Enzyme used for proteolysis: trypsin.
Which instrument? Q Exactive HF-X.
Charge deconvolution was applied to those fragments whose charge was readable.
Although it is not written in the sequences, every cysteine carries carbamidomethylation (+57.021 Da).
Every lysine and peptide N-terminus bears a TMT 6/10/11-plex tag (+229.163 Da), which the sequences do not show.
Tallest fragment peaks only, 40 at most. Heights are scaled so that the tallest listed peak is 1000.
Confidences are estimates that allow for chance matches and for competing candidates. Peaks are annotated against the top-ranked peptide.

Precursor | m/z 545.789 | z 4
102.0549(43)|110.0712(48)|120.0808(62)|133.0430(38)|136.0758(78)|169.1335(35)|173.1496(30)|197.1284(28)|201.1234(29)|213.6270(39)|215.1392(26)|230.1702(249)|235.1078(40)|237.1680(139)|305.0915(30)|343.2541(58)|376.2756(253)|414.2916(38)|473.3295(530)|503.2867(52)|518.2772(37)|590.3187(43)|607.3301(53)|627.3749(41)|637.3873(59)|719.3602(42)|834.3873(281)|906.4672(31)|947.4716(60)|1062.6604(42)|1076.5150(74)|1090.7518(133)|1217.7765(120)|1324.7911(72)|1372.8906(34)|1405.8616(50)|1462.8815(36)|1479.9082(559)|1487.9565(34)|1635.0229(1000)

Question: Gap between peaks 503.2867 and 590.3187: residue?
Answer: Taking the difference yields 87.0320, in agreement with serine (S), residue mass 87.0320.

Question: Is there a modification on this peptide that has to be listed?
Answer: None to report.

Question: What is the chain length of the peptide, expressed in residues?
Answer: Peptide length = 15 residues.

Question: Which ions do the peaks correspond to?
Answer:
473.3295 → y2+
834.3873 → b5+
376.2756 → y1+
230.1702 → whole tag
237.1680 → y2++
1076.5150 → b7+
947.4716 → b6+
343.2541 → b1+
503.2867 → b2+
590.3187 → b3+
102.0549 → E immonium
719.3602 → b4+
133.0430 → C(cam) immonium
305.0915 → int(CSG)

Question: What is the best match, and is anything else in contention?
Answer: {"ICSEDIECSGLTIPK": "99%"}

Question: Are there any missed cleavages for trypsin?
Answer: No missed sites.